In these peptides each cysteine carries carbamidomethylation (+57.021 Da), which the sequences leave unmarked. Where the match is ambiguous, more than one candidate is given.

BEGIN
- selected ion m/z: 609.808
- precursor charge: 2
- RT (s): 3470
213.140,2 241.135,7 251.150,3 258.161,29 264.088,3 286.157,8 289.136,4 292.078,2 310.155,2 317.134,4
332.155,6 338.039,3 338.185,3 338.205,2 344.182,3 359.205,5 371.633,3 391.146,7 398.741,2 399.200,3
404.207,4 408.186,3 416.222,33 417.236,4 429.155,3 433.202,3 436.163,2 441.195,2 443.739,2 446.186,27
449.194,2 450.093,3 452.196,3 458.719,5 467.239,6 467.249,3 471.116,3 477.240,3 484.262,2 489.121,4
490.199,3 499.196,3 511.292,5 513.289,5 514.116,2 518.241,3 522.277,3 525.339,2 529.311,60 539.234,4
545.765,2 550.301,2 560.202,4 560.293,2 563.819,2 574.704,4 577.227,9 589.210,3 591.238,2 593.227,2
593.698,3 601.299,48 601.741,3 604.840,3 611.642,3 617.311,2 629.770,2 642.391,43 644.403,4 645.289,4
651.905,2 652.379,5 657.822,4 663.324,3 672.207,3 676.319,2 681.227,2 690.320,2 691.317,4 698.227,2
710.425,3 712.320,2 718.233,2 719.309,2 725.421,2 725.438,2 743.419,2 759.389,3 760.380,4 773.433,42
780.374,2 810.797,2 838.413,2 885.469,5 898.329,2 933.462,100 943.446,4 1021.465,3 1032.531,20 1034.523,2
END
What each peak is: y3 = 359.205 | y4 = 416.222 | y5 = 529.311 | y6 = 642.391 | y7 = 773.433 | y8 = 933.462 | y8++ = 467.239 | y9 = 1032.531 | b2 = 286.157 | b3 = 446.186 | b4 = 577.227 | b5 = 690.320 | y4-NH3 = 399.200 | y5-H2O = 511.292 | y8-NH3++ = 458.719 | a2 = 258.161 | p-NH3++ = 601.299 | internal-CM = 292.078 | internal-VCM = 391.146
Proposed peptide: WVCMIIGPSR 99%
Formula: C54H87N15O13S2
Calculated monoisotopic mass: 1217.6049 Da
Share of listed intensity explained: 65%
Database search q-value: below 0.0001
Precursor neutral mass: 1217.601 Da
Residues whose order the peaks leave open: P8-R10

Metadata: Sample organism: Adineta vaga. Conditions of this sample: material: whole animal soluble protein extract. For digestion, trypsin was used. For these measurements the instrument was timsTOF Pro.